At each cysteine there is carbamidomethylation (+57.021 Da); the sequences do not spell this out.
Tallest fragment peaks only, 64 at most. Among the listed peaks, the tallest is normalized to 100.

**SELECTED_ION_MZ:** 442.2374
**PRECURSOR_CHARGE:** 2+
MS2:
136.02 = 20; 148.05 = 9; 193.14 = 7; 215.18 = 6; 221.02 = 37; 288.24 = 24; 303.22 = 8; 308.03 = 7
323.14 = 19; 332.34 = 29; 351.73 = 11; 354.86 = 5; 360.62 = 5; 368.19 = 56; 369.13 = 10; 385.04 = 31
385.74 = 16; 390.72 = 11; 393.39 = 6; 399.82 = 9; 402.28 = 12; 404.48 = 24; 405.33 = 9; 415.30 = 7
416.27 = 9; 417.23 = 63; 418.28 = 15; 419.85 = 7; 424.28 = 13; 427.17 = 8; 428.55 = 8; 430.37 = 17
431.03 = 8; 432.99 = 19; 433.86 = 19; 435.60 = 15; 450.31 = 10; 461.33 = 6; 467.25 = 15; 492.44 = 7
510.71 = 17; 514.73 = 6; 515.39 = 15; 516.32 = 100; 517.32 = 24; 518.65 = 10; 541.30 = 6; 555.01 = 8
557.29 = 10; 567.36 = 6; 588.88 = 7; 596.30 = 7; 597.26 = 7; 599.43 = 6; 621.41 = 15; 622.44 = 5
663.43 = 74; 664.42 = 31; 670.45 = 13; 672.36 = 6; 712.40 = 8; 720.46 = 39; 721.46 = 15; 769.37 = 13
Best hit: YGFVELR
Match probability: 99%
Mods: none
Molecular formula: C42H62N10O11
Precursor error: +0.3 ppm
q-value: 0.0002
Taxon: Chlamydomonas reinhardtii
Annotation:
- y2, 288.24
- y3, 417.23
- y4, 516.32
- y5, 663.43
- y5++, 332.34
- y6, 720.46
- b2, 221.02
- b3, 368.19
- b4, 467.25
- b5, 596.30
- a2, 193.14
- b3 13C, 369.13
- y3 13C, 418.28
- y4 13C, 517.32
- y5 13C, 664.42
- y6 13C, 721.46

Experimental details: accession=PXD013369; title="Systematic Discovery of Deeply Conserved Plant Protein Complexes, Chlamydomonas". The sample derives from Chlamydomonas reinhardtii. The peptides come from proteins digested with trypsin. Fragments were measured at unit resolution, so match them within 0.5 m/z.